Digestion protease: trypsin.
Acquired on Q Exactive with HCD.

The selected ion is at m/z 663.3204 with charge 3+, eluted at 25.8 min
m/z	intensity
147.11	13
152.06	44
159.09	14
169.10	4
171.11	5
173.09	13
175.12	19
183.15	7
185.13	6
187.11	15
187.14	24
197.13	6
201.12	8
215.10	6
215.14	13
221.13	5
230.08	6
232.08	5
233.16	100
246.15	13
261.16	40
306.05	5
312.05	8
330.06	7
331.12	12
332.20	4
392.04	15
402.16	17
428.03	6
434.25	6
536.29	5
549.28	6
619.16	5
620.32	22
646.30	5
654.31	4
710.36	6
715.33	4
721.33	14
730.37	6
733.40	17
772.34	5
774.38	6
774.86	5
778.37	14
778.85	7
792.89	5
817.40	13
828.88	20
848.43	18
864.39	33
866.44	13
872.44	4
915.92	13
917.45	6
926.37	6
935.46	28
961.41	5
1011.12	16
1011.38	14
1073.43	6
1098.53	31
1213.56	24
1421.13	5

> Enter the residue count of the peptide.
Residues: 17.

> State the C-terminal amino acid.
K = lysine.

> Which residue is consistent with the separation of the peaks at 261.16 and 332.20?
Delta = 71.04; match: alanine (A) (residue mass 71.04).

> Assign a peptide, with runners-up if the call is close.
#1 FLATNDLDYSDIADRMK [99%]

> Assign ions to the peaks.
a2 233.16, b2 261.16, y15^2 864.39, y9 1098.53, y8 935.46, y10 1213.56, y5 620.32, y14^2 828.88, y7 848.43, y6 733.40, int ATND 402.16, y12^2 721.33, y13^2 778.37, y1 147.11, int AT 173.09, int TND 331.12, y3 434.25, y8-18 917.45, y4 549.28, int ND 230.08, int LA 185.13, b3 332.20

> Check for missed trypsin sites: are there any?
1 found, after R15.

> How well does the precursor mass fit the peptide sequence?
Since the calculated m/z is 663.3192, the error works out to +1.8 ppm.

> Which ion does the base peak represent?
Assignment for m/z 233.16: a2, i.e. the first 2 residues (FL), charge 1+, minus CO.

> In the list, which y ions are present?
y1, y3, y4, y5, y6, y7, y8, y9, y10, y12, y13, y14 and y15.